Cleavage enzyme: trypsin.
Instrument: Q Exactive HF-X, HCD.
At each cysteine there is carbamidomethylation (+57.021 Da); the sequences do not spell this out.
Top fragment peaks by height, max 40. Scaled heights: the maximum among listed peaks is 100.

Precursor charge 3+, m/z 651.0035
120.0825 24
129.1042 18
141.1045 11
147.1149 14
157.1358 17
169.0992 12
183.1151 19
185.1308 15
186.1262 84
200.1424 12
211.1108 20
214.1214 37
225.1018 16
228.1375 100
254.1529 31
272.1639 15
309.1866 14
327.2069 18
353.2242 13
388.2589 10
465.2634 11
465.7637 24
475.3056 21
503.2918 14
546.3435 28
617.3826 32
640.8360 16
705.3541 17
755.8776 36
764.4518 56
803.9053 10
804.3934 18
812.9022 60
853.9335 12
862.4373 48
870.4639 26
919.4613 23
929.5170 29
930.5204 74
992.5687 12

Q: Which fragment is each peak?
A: 147.1149 = y1 +K; 475.3056 = y4 +ATR; 546.3435 = y5 +A; 617.3826 = y6 +A; 764.4518 = y7 +F; 992.5687 = y9 +EV; 640.8360 = y11++ +CQ; 705.3541 = y12++ +E; 755.8776 = y13++ +T; 812.9022 = y14++ +N; 862.4373 = y15++ +V; 919.4613 = y16++ +N; 228.1375 = b2 +IN; 327.2069 = b3 +V; 129.1042 = y1-H2O; 804.3934 = y14-NH3++; 211.1108 = b2-NH3; 200.1424 = a2; 186.1262 = int(NV-CO); 214.1214 = int(NV); 120.0825 = imm(F)

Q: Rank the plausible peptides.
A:
- INVNTECQEVFAAATRK	firm, 99%

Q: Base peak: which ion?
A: m/z 228.1375 is assigned as b2, that is, the first 2 residues (IN), charge 1+.

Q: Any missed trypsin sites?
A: Missed cleavage count: 1; located after R16.

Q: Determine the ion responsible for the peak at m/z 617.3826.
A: mz=617.3826; ion=y6; description=the last 6 residues (AAATRK), charge 1+